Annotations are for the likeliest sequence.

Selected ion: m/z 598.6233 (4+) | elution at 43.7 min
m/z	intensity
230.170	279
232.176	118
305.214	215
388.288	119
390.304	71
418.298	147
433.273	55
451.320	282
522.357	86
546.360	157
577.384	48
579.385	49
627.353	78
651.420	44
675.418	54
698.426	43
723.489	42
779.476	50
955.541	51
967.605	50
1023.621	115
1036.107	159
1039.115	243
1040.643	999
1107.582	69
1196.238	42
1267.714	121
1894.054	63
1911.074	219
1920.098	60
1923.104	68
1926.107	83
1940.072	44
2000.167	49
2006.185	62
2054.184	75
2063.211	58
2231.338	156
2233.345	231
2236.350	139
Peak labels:
- 451.32: y(1)
- 1267.71: b(6)
- 1196.24: prec 2+
- 305.21: cleaved tag
Top hit: (+304.21)-K(+304.21)GQSEEIQK(+304.21)K(+304.21)
How sure: 60%
Other possibilities: nothing close
Neutral mass: 2390.464 Da

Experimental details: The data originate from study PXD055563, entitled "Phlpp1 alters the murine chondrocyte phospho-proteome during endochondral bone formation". The specimen is from Mus musculus. Conditions of this sample: material: chondrocytes; extract: total protein (unenriched); fraction: 01. The sample was digested using trypsin. Acquisition instrument: Orbitrap Fusion Lumos.